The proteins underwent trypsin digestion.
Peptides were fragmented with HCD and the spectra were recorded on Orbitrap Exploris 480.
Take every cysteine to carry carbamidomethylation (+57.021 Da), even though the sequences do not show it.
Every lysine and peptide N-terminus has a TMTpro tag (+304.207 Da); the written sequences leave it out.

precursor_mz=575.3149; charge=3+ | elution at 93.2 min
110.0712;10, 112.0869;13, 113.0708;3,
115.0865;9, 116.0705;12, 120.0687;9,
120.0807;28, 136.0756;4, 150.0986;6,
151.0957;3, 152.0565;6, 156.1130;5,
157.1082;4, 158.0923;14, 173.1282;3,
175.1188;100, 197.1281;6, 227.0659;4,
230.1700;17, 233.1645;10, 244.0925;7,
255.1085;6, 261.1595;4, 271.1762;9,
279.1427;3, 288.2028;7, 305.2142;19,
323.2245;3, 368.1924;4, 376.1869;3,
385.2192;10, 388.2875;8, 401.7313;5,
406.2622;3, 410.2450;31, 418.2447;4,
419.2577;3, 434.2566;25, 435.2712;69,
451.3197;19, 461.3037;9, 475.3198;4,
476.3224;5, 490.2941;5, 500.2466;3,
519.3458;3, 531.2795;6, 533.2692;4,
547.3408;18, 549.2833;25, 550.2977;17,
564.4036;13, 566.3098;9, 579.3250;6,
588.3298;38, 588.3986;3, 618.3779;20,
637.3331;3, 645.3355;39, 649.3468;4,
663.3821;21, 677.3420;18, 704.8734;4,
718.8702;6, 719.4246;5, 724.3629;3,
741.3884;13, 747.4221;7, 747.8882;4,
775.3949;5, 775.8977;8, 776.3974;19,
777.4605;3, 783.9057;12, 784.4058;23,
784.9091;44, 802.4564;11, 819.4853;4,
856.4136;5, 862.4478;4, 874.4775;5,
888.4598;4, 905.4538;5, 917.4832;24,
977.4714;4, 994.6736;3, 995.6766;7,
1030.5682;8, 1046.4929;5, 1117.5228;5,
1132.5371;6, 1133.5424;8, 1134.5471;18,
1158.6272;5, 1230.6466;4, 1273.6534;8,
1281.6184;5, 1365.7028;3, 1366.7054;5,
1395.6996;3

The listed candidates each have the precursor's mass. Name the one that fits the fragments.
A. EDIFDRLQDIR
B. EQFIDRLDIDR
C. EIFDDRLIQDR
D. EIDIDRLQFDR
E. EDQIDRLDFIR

Candidate E: EDQIDRLDFIR. The b and y ion matches total 7 for A, 2 for B, 4 for C, 3 for D and 15 for E.

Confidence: 0.99
Explained peaks: 112.0869: R-NH3 immonium, 120.0807: F immonium, 157.1082: y1-H2O, 158.0923: y1-NH3, 175.1188: y1, 233.1645: internal FI-CO, 244.0925: internal DQ, 261.1595: internal FI, 271.1762: y2-NH3, 288.2028: y2, 305.2142: cleaved tag, 376.1869: internal LDF, 385.2192: internal IDR, 401.7313: y6-NH3++, 406.2622: a1, 410.2450: y6++, 418.2447: y3-NH3, 434.2566: b1, 435.2712: y3, 500.2466: internal DRLD, 531.2795: b6++, 533.2692: y4-NH3, 549.2833: b2, 550.2977: y4, 579.3250: y9-H2O++, 588.3298: y9++, 637.3331: y10-NH3++, 645.3355: b8++, 649.3468: a3, 663.3821: y5, 677.3420: b3, 718.8702: b9++, 802.4564: y6-NH3, 819.4853: y6, 905.4538: b5, 917.4832: y7-NH3, 1030.5682: y8-NH3, 1158.6272: y9-NH3, 1273.6534: y10-NH3